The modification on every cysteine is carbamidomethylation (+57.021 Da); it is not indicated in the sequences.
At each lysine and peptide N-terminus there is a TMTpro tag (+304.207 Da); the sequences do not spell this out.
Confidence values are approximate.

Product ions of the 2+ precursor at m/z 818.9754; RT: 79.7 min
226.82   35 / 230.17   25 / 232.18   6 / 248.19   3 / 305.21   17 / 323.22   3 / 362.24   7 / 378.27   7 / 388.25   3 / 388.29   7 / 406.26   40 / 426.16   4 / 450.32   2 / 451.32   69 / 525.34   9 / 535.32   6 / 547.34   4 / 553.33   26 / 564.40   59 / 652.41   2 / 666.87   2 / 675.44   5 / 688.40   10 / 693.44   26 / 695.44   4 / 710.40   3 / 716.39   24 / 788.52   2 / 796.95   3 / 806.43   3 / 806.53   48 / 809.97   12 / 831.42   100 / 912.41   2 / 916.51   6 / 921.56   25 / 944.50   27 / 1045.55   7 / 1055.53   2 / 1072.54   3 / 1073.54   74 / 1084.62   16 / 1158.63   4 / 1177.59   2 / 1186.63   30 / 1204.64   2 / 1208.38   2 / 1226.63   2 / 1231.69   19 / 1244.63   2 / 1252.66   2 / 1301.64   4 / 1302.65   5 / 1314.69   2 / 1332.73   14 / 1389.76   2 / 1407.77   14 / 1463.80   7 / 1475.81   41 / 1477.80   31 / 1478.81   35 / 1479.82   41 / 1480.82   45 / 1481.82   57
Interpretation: TFYDLELK
P(correct): 99%
Alternatives: -
Formula: C65[13C]14H123N11[15N]4O21
Precursor error: -0.4 ppm
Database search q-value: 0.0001
Organism: Bdellovibrio bacteriovorus
Neutral mass: 1635.936 Da
Order not fixed by the main ion series: none
Annotated peaks: 451.32 = y1 | 564.40 = y2 | 693.44 = y3 | 806.53 = y4 | 921.56 = y5 | 1084.62 = y6 | 1231.69 = y7 | 406.26 = b1 | 553.33 = b2 | 716.39 = b3 | 831.42 = b4 | 944.50 = b5 | 1073.54 = b6 | 1186.63 = b7 | 675.44 = y3-H2O | 788.52 = y4-H2O | 535.32 = b2-H2O | 1055.53 = b6-H2O | 378.27 = a1 | 525.34 = a2 | 688.40 = a3 | 916.51 = a5 | 1045.55 = a6 | 1158.63 = a7 | 809.97 = prec-H2O 2+ | 426.16 = internal-FYD | 305.21 = intact tag

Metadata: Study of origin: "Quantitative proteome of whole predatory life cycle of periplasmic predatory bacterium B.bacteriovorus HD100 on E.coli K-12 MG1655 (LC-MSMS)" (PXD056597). Taxon: Bdellovibrio bacteriovorus HD100. Enzymatic digestion was performed using trypsin. The peptides were measured on Orbitrap Fusion Lumos.